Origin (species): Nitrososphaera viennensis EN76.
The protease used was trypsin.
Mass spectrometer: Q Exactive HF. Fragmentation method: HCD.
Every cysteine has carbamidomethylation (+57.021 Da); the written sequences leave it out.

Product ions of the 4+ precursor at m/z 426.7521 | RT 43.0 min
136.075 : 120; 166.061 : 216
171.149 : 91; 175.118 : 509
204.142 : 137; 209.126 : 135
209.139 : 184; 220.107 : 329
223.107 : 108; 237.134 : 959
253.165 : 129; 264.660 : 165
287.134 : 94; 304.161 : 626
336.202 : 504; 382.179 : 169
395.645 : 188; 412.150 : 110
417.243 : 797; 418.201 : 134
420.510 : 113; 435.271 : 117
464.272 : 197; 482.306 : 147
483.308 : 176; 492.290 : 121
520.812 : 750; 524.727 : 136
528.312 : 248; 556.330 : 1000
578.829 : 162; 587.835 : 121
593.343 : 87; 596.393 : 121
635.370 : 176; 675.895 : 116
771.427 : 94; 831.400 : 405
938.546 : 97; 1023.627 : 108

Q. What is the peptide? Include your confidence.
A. {"VHVVGTAIRPSGLIER": "99%"}

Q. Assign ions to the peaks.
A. 175.118 [y1]; 209.126 [y3^2+]; 209.139 [a2]; 237.134 [b2]; 287.134 [y2-NH3]; 304.161 [y2]; 336.202 [b3]; 417.243 [y3]; 435.271 [b4]; 464.272 [y8^2+]; 492.290 [b5]; 520.812 [y9^2+]; 556.330 [y10^2+]; 578.829 [b12-H2O^2+]; 587.835 [b12^2+]; 593.343 [b6]; 635.370 [y12^2+]; 675.895 [y13-H2O^2+]; 771.427 [y7]

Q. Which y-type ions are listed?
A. y1, y2, y3, y7, y8, y9, y10 and y12.

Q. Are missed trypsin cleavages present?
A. Missed sites: 0.

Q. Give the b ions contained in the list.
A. b2, b3, b4, b5, b6 and b12.

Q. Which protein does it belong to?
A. Uncharacterized protein (NVIE_029940, A0A060HV30), residues 44 to 59.